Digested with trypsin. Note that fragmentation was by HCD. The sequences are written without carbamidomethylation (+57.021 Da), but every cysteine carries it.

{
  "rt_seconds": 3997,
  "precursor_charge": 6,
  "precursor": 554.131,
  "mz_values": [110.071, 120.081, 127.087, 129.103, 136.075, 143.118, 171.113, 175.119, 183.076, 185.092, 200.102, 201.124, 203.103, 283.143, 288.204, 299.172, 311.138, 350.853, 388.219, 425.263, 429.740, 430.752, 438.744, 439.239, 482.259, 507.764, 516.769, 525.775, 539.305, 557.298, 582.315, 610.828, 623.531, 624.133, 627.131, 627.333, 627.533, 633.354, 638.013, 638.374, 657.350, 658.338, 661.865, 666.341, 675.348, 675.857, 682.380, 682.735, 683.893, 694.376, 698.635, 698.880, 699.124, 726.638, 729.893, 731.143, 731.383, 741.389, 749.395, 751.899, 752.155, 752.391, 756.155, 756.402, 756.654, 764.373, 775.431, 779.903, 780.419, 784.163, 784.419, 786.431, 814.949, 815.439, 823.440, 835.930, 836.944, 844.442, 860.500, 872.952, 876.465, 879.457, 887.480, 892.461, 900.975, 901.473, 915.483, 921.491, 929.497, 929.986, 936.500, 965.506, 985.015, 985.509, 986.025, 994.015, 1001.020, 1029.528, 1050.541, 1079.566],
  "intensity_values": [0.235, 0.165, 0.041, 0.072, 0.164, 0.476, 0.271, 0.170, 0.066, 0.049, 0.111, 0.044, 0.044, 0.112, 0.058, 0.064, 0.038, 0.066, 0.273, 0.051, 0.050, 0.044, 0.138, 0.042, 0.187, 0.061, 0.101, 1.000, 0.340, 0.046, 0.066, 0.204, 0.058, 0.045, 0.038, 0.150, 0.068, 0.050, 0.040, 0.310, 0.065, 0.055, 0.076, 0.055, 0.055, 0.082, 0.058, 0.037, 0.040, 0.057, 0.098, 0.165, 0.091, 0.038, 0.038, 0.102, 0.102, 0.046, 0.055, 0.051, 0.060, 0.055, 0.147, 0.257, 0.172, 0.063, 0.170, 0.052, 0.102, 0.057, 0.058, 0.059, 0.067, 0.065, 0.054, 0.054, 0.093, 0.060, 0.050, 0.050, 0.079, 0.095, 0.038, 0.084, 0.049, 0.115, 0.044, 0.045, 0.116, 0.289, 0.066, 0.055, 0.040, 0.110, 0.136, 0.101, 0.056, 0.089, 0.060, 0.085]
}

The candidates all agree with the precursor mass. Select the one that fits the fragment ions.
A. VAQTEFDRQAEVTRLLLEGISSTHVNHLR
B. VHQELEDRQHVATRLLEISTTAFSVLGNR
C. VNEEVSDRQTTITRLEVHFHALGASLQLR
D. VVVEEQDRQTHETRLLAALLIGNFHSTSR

VAQTEFDRQAEVTRLLLEGISSTHVNHLR, choice A.

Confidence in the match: 99%
Explained peaks: y1 (175.119), y2 (288.204), y3 (425.263), y4 (539.305), y5 (638.374), y6 (775.431), y6^2+ (388.219), y7^2+ (438.744), y8^2+ (482.259), y9 (1050.541), y9^2+ (525.775), y9^3+ (350.853), y10^2+ (582.315), y11^2+ (610.828), y12^2+ (675.348), b2 (171.113), b3 (299.172), b15^2+ (872.952), b16^2+ (929.497), b22^3+ (815.439), y7-18^2+ (429.740), y9-18^2+ (516.769), y12-18^2+ (666.341), a2 (143.118), internal AQ (200.102), internal VT (201.124), Imm-H (110.071), Imm-F (120.081)